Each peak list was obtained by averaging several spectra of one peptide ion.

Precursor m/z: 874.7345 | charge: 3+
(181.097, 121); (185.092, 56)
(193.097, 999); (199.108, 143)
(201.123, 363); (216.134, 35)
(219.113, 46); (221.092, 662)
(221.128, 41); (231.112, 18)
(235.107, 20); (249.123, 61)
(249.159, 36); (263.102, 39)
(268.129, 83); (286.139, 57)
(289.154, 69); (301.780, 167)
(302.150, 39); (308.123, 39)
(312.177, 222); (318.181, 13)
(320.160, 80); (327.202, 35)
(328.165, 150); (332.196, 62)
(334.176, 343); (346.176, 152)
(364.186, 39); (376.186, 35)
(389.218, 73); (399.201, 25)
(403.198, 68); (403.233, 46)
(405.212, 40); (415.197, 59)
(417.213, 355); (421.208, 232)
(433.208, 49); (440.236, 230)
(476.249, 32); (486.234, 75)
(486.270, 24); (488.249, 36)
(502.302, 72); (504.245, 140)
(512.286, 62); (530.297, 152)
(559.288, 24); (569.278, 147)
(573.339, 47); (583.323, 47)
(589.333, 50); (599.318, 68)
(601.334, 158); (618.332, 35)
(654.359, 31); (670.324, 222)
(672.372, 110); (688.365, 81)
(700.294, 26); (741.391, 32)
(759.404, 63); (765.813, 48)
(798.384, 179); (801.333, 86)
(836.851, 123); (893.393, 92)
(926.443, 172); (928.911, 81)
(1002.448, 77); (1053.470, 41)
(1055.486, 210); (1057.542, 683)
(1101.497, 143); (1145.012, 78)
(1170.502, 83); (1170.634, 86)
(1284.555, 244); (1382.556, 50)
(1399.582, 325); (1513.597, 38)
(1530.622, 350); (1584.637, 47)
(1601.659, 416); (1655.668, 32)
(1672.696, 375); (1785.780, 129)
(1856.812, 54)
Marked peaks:
312.177  y2
440.236  y3
569.278  y4
670.324  y5
798.384  y6
926.443  y7
1055.486  y8
1170.502  y9
1284.555  y10
1399.582  y11
700.294  y11 2+
1530.622  y12
765.813  y12 2+
1601.659  y13
801.333  y13 2+
1672.696  y14
836.851  y14 2+
1785.780  y15
893.393  y15 2+
1856.812  y16
928.911  y16 2+
1002.448  y17 2+
1101.497  y19 2+
1145.012  y20 2+
221.092  b2
334.176  b3
421.208  b4
1382.556  y11-NH3
1513.597  y12-NH3
1584.637  y13-NH3
1655.668  y14-NH3
403.198  b4-H2O
193.097  a2
181.097  int PT-H2O
185.092  int SP
199.108  int PT
201.123  int IS
219.113  int FA
221.128  int TF-CO
231.112  int TF-H2O
249.123  int TF
268.129  int SPT-H2O
286.139  int SPT
302.150  int TFA-H2O
320.160  int TFA
327.202  int ALAA
328.165  int PTF-H2O
332.196  int FAL
346.176  int PTF
364.186  int YIS
403.233  int FALA
417.213  int PTFA
433.208  int SPTF
530.297  int PTFAL
601.334  int PTFALA
Call: GYISPTFALAAMDNDEQQTEQHR
Certainty: 99%
Formula: C111H168N32O40S | Backbone bonds with an ion: 19 of 22 | Stretches of unproven order: G1-Y2, P5-T6, H22-R23

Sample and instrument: The sample originates from Escherichia coli. Fragmented by HCD.